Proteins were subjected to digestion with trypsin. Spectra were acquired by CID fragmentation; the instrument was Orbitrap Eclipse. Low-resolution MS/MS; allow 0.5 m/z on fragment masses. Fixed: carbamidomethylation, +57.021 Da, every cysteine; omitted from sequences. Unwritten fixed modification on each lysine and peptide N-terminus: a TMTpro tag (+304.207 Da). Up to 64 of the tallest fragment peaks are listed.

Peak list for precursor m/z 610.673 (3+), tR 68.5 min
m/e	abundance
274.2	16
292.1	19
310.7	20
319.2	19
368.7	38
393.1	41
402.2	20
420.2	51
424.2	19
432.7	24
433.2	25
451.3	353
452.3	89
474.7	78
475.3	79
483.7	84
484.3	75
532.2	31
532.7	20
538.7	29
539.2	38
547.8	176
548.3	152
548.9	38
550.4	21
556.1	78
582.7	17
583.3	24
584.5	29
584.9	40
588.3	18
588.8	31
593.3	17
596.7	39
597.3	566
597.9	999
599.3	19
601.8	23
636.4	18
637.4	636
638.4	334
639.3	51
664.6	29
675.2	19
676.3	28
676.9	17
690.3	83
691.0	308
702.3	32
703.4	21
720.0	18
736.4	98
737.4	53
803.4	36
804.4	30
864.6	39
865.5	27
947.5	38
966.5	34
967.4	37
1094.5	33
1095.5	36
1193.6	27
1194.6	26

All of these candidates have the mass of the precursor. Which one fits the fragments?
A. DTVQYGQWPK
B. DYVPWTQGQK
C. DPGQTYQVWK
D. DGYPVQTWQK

Choice C (DPGQTYQVWK). Matched b and y ion counts: 3 for A, 7 for B, 13 for C and 4 for D.

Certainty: near certain
Interpreted peaks:
y3 2+: 368.7
b1: 420.2
y1: 451.3
y1 M+1: 452.3
b6 2+: 483.7
b7-H2O 2+: 538.7
b7 2+: 547.8
b8 2+: 597.3
y2: 637.4
y2 M+1: 638.4
b9 2+: 690.3
b4: 702.3
y3: 736.4
y3 M+1: 737.4
b5: 803.4
y4: 864.6
y4 M+1: 865.5
b6: 966.5
b7: 1094.5
b8: 1193.6